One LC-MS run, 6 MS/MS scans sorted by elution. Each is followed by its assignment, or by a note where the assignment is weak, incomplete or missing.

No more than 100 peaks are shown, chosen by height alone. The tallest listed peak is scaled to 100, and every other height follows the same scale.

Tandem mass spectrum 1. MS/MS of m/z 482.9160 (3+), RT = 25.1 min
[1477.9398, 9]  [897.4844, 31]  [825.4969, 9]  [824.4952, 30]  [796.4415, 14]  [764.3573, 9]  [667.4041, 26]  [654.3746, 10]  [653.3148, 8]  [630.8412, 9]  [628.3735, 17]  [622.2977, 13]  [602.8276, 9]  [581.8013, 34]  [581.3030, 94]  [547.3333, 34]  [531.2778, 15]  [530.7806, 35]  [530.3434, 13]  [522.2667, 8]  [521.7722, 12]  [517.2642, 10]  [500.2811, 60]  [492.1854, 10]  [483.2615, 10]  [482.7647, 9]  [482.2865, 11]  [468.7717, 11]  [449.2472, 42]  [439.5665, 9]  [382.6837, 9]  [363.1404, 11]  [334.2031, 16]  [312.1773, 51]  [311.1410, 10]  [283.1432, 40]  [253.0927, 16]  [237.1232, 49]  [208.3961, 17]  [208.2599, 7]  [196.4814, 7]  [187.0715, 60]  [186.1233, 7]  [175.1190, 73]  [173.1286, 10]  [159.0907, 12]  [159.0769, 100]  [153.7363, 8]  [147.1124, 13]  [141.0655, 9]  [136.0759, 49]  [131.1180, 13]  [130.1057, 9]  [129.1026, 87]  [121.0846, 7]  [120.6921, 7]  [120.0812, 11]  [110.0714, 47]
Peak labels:
  147.1124 y(1)
  530.3434 y(4)
  667.4041 y(5)
  334.2031 y(5)^2
  796.4415 y(6)
  897.4844 y(7)
  449.2472 y(7)^2
  530.7806 y(8)^2
  581.3030 y(9)^2
  630.8412 y(10)^2
  187.0715 b(2)
  129.1026 y(1)-H2O
  521.7722 y(8)-H2O^2
  522.2667 y(8)-NH3^2
  159.0769 a(2)
  110.0714 immonium H
  136.0759 immonium Y
  130.1057 y(1)-H2O+i
  531.2778 y(8)^2+i
  581.8013 y(9)^2+i
Candidate peptides:
1) DAVTYTEHAK(+27.99)RK (prob. 0.85)
PTMs: formylation on K10
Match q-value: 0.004
Observed mass: 1445.726 Da

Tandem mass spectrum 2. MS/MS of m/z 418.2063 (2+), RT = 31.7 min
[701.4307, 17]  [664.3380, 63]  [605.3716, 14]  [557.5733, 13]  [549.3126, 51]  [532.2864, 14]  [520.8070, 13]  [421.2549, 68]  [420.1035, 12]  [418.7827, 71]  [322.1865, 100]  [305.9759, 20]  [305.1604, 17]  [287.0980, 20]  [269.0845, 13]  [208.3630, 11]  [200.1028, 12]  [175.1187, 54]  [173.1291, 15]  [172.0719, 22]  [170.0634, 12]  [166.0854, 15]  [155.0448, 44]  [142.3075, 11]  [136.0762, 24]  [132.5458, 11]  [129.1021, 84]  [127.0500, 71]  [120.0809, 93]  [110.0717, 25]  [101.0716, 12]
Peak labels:
  166.0854 y(1)
  322.1865 y(2)
  421.2549 y(3)
  549.3126 y(4)
  664.3380 y(5)
  172.0719 b(2)
  287.0980 b(3)
  305.1604 y(2)-NH3
  532.2864 y(4)-NH3
  155.0448 b(2)-NH3
  269.0845 b(3)-H2O
  101.0716 immonium Q
  120.0809 immonium F
Candidate peptides:
1) GNDQVRF (prob. 0.99)
PTMs: none
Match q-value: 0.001
Observed mass: 834.398 Da
Cleavage: one end was not made by the enzyme

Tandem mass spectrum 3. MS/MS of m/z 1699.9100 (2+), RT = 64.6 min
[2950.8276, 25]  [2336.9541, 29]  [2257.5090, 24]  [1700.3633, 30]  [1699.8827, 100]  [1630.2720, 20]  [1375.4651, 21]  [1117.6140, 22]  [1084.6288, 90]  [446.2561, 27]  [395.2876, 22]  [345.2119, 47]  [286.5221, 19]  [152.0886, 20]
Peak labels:
  345.2119 y(3)
  446.2561 y(4)
  1084.6288 y(10)
Candidate peptides:
1) LAGAWASEAYSPQGLKPVVSTEAPPIIFATPTK picked at isotope +1 (prob. 0.60)
Observed mass: 3397.805 Da (M+1 peak)

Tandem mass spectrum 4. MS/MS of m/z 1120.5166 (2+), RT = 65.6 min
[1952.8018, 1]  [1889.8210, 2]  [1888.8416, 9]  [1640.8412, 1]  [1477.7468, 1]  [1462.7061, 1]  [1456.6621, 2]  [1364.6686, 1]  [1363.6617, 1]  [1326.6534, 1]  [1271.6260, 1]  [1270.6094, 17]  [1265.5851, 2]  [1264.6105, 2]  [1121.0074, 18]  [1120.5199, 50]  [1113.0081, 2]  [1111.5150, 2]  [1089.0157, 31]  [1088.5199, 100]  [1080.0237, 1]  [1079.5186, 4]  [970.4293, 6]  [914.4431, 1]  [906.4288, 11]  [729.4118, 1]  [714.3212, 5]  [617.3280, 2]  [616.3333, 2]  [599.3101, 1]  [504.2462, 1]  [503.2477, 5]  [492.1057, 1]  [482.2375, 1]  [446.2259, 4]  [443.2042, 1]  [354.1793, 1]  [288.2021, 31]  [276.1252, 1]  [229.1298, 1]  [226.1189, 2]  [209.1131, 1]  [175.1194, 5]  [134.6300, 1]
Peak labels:
  175.1194 y(1)
  288.2021 y(2)
  970.4293 y(8)
  443.2042 b(4)
  714.3212 b(6)
  914.4431 b(8)
  1270.6094 b(11)
  1456.6621 b(13)
  1952.8018 b(17)
  906.4288 y(8)-CH4SO
  1888.8416 b(17)-CH4SO
  1088.5199 parent-CH4SO^2
  1111.5150 parent-H2O^2
  1120.5199 parent^2
  1089.0157 parent-CH4SO^2+i
Candidate peptides:
1) C(+39.99)SVIRDSLLQDGEFSM(+15.99)DLR (prob. 0.35)
Observed mass: 2239.019 Da

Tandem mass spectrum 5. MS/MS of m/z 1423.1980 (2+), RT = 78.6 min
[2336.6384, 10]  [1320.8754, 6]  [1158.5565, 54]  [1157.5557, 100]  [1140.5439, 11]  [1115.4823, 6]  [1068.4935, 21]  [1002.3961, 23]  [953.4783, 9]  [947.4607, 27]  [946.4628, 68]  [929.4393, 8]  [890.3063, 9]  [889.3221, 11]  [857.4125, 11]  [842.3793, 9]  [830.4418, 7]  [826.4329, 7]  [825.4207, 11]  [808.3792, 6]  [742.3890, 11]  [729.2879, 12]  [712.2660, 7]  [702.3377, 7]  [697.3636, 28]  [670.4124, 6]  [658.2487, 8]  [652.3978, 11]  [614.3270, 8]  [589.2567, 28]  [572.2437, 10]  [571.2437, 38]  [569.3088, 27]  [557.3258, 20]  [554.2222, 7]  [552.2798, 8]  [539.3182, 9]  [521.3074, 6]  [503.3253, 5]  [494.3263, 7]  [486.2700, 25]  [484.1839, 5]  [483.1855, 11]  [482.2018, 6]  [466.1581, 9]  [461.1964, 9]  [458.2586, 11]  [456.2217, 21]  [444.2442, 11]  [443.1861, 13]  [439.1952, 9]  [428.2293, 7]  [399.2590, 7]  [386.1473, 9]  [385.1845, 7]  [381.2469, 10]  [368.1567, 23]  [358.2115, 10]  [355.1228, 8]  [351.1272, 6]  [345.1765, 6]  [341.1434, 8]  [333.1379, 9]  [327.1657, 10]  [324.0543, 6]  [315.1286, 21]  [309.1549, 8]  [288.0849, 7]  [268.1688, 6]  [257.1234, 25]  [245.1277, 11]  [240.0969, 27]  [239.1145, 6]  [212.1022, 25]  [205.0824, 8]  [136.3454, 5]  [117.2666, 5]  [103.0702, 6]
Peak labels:
  205.0824 y(2)
  333.1379 y(3)
  461.1964 y(4)
  589.2567 y(5)
  702.3377 y(6)
  946.4628 y(8)
  1157.5557 y(10)
  345.1765 b(4)
  444.2442 b(5)
  557.3258 b(6)
  670.4124 b(7)
  830.4418 b(8)
  315.1286 y(3)-H2O
  443.1861 y(4)-H2O
  571.2437 y(5)-H2O
  929.4393 y(8)-NH3
  1140.5439 y(10)-NH3
  327.1657 b(4)-H2O
  539.3182 b(6)-H2O
  652.3978 b(7)-H2O
  212.1022 internal PN
  245.1277 internal PF
  257.1234 internal QQ
  309.1549 internal PNP
  341.1434 internal PQD
  358.2115 internal PFI
  385.1845 internal QQQ
  386.1473 internal C(+57.02)PQ
  399.2590 internal SVVL
  456.2217 internal PNPF
  486.2700 internal VLIC(+57.02)
  569.3088 internal PNPFI
  614.3270 internal PFIQQ
  697.3636 internal PNPFIQ
  742.3890 internal PFIQQQ
  572.2437 y(5)-H2O+i
  947.4607 y(8)+i
  1158.5565 y(10)+i
Candidate peptides:
1) GTSVVLIC(+57.02)PQDGM(+15.99)EAIPNPFIQQQDA picked at isotope +1 (prob. 0.85)
PTMs: carbamidomethylation on C8 and oxidation on M13
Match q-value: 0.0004
Observed mass: 2844.381 Da (M+1 peak)

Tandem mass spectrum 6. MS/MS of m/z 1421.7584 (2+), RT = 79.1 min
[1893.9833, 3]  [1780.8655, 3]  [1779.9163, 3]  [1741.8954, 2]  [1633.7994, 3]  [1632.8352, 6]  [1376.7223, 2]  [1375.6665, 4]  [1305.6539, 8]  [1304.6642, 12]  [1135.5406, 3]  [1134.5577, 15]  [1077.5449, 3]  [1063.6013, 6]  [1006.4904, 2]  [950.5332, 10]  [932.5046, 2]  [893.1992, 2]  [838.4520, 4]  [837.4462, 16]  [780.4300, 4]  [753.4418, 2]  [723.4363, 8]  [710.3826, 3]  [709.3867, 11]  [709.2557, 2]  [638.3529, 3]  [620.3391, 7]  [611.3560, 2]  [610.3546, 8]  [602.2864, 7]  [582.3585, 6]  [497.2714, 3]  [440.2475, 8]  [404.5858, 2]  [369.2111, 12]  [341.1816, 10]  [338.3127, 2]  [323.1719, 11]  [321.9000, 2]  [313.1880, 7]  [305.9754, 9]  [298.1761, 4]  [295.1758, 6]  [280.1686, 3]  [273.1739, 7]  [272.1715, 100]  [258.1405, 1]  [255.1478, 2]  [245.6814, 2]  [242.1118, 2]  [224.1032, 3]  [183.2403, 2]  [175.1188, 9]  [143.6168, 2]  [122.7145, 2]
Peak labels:
  175.1188 y(1)
  272.1715 y(2)
  602.2864 y(5)
  1006.4904 y(8)
  1077.5449 y(9)
  1134.5577 y(10)
  1304.6642 y(12)
  1632.8352 y(16)
  1779.9163 y(17)
  242.1118 b(3)
  341.1816 b(4)
  638.3529 b(7)
  709.3867 b(8)
  780.4300 b(9)
  837.4462 b(10)
  950.5332 b(11)
  1063.6013 b(12)
  255.1478 y(2)-NH3
  224.1032 b(3)-H2O
  323.1719 b(4)-H2O
  620.3391 b(7)-H2O
  932.5046 b(11)-H2O
  313.1880 a(4)
  610.3546 a(7)
  298.1761 internal PSL
  369.2111 internal PSLA
  440.2475 internal PSLAA
  497.2714 internal PSLAAG
  273.1739 y(2)+i
  611.3560 a(7)+i
  838.4520 b(10)+i
Candidate peptides:
1) (+26.02)-AGSVPSLAAGLLFGSLAGLGAYQLSQDPR (prob. 0.90)
PTMs: an acetaldehyde adduct on the N-terminus
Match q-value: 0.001
Observed mass: 2841.502 Da

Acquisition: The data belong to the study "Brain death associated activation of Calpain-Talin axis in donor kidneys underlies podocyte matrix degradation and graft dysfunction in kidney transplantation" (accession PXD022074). The sample was taken from Homo sapiens. Digestion enzyme: trypsin. Note that the instrument was Q Exactive HF.